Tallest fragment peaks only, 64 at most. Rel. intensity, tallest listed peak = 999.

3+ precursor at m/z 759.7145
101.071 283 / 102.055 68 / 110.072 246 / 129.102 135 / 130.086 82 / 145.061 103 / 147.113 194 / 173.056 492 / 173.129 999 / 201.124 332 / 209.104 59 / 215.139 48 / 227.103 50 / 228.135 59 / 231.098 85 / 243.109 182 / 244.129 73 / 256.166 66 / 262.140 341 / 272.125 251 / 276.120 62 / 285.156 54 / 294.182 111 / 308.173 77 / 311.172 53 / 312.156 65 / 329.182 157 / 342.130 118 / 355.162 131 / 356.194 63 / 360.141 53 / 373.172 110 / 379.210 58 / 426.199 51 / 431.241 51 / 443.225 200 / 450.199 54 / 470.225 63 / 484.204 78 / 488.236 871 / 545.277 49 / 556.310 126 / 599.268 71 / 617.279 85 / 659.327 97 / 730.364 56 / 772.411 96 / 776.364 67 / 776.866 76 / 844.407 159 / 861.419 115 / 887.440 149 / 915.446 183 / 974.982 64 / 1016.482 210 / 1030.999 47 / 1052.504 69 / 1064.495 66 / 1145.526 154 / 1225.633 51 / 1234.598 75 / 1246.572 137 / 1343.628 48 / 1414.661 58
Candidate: SLQNLGIHAGAYHANLEPEDK
Reliability: high, 99%
Modifications: none; Formula: C99H153N29O33; Protein match: ATP-dependent DNA helicase Q1 (RECQL, P46063); Residues: 333-353; Taxon: Homo sapiens; Residues whose order the peaks leave open: S1-L2, G6-I7, G10-Y12, P18-E19
Matched peaks:
- 173.129: a2+
- 488.236: y4+
- 262.140: y2+
- 201.124: b2+
- 101.071: imm. Q
- 110.072: imm. H
- 443.225: b4+
- 147.113: y1+
- 915.446: y8+
- 243.109: int QN
- 844.407: y7+
- 329.182: b3+
- 129.102: y1-H2O+
- 556.310: b5+
- 342.130: int PED
- 861.419: y16++
- 373.172: y3-H2O+
- 617.279: y5+
- 130.086: y1-NH3+
- 308.173: int GIH
- 776.866: y14++ isotope
- 244.129: y2-H2O+
- 599.268: y5-H2O+
- 1052.504: y9+
- 102.055: imm. E
- 776.364: y14++
- 312.156: b3-NH3+
- 974.982: y18++
- 356.194: int LQN
- 470.225: y4-H2O+
- 209.104: int HA
- 228.135: int NL
- 379.210: int GIHA
- 1414.661: y13+
- 730.364: y6+
- 285.156: int NLG
- 311.172: b3-H2O+
- 426.199: b4-NH3+
- 1225.633: b12+
- 227.103: int EP
- 1343.628: y12+

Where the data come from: Organism of origin: Homo sapiens. Peptide fragmentation: HCD.